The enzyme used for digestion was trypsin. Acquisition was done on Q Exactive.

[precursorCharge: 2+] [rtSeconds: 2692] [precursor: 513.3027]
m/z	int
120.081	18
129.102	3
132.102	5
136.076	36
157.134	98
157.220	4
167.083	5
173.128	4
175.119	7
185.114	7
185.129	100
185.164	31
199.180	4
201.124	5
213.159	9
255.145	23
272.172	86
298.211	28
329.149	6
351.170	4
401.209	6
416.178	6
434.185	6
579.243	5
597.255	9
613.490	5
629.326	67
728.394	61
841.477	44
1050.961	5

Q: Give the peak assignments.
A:
  157.134 a2
  175.119 y1
  185.129 b2
  185.164 internal-LV-CO
  213.159 internal-LV
  255.145 y2-NH3
  272.172 y2
  298.211 b3
  401.209 y3
  629.326 y5
  728.394 y6
  841.477 y7

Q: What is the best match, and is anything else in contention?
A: ALLVDLEPR
Posterior probability: 99%
Other candidates: none

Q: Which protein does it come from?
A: Tubulin gamma-2 chain (TUBG2, O49068), residues 64 to 72; the same sequence is also encoded elsewhere (other genes: 1).

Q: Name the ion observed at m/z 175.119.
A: m/z 175.119, ion y1, the last residue (R), charge 1+.